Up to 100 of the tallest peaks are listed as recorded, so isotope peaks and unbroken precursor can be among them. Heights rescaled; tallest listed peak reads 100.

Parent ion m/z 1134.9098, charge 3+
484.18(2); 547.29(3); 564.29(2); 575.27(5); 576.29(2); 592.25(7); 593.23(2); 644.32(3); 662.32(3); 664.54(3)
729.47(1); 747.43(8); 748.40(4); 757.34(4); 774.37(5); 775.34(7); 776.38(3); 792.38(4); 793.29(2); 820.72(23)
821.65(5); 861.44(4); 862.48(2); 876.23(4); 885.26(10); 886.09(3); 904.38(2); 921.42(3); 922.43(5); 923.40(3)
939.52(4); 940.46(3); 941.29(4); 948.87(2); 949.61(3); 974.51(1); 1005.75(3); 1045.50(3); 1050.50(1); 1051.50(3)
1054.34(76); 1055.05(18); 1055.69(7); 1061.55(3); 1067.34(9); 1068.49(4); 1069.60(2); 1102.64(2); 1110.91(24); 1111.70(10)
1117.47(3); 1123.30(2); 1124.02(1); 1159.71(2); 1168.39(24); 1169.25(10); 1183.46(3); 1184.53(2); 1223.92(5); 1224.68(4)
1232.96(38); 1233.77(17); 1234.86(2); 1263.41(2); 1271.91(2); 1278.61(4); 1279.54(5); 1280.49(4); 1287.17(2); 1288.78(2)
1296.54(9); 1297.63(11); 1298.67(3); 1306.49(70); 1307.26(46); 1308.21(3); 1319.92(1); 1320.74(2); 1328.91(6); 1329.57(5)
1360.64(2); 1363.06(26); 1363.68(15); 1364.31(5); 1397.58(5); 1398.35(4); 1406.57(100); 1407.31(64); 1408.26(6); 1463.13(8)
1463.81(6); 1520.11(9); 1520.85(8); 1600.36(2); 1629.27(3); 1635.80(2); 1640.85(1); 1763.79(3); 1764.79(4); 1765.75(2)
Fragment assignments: 747.43 -> y7; 861.44 -> y8 +N; 820.72 -> y15++; 885.26 -> y16++ +E; 1005.75 -> y18++ +LQ; 1054.34 -> y19++ +P; 1110.91 -> y20++ +L; 1168.39 -> y21++ +D; 1232.96 -> y22++ +E; 1306.49 -> y23++ +F; 1363.06 -> y24++ +L; 1406.57 -> y25++ +S; 1463.13 -> y26++ +I; 1520.11 -> y27++ +N; 1067.34 -> y28+++ +C[+57.0215]; 592.25 -> b5; 792.38 -> b7 +SL; 939.52 -> b8 +F; 1183.46 -> b10 +ED; 1296.54 -> b11 +L; 1763.79 -> b15; 1271.91 -> b22++; 1328.91 -> b23++ +N; 662.32 -> b6-NH3; 774.37 -> b7-H2O; 775.34 -> b7-NH3; 921.42 -> b8-H2O; 1051.50 -> b9-NH3; 1278.61 -> b11-H2O; 1279.54 -> b11-NH3; 1297.63 -> y23-NH3++ or y23-H2O++; 748.40 -> y7 isotope; 776.38 -> b7-NH3 isotope; 793.29 -> b7 isotope; 862.48 -> y8 isotope; 1184.53 -> b10 isotope; 1280.49 -> b11-NH3 isotope; 1764.79 -> b15 isotope
Candidate: GFC[+57.0215]NISLFEDLPLQEPQSPQKLNPGFDLAK
Conf.: 99%
Modifications: carbamidomethylation on C3
Formula: C154H236N38O47S
Precursor mass error: +3.2 ppm
Explained intensity: 60%
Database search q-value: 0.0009
Residues the ladder does not order: G1-F2, L13-Q14, P16-L22, P24-K30

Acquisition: Synthetic tryptic peptides representing human proteins were made in pools of about 1,000 peptides and measured by LC-MS/MS. Runs differ by peptide pool and by fragmentation method (HCD, CID, ETD, EThCD), to build a spectral library for deep-learning spectrum prediction. Spectra from Orbitrap Fusion ETD, fragmentation method CID. Fragment tolerance: 0.5 m/z. The sample consists of synthetic peptides.